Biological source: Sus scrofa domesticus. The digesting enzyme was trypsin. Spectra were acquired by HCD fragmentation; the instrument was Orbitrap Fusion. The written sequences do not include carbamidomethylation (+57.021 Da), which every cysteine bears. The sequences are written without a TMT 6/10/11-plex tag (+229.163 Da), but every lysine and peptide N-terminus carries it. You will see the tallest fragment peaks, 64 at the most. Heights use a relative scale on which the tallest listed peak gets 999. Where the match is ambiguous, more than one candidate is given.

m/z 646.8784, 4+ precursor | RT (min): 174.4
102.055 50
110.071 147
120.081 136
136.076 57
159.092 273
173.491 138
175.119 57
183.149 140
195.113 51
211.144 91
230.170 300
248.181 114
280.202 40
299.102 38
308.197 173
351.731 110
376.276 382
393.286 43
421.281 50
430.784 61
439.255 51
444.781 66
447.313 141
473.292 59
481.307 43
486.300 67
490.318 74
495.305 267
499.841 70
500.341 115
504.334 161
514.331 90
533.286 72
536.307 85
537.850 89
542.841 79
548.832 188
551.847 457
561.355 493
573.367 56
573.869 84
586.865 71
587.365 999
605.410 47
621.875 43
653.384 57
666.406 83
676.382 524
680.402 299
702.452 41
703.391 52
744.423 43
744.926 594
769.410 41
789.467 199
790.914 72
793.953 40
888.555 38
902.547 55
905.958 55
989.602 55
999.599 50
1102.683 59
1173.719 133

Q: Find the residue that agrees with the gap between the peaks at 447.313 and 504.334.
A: Between the peaks lies a gap of 57.021, matching glycine (G), for which the residue mass is 57.021.

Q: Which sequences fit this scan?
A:
  KDSVTLAWEPPLIDGGAK (99%)

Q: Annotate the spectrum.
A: 102.055: immonium E | 159.092: immonium W | 183.149: internal PL-CO | 195.113: internal PP | 211.144: internal PL | 230.170: whole tag | 308.197: internal PPL | 351.731: b2 2+ | 376.276: y1 | 421.281: internal PPLI | 439.255: internal PLID | 444.781: b4 2+ | 447.313: y2 | 486.300: b5-H2O 2+ | 495.305: b5 2+ | 504.334: y3 | 536.307: internal PPLID | 542.841: b6-H2O 2+ | 548.832: y9 2+ | 551.847: b6 2+ | 561.355: y4 | 587.365: b7 2+ | 676.382: y5 | 680.402: b8 2+ | 702.452: b2 | 744.926: b9 2+ | 789.467: y6 | 888.555: b4 | 902.547: y7 | 989.602: b5 | 999.599: y8 | 1102.683: b6 | 1173.719: b7

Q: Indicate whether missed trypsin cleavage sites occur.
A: The peptide has 1, after K1.

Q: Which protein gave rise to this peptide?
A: Titin (A0A480SN35), residues 19987 to 20004; the same sequence is also encoded elsewhere (other genes: 19).

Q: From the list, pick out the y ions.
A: y1, y2, y3, y4, y5, y6, y7, y8 and y9.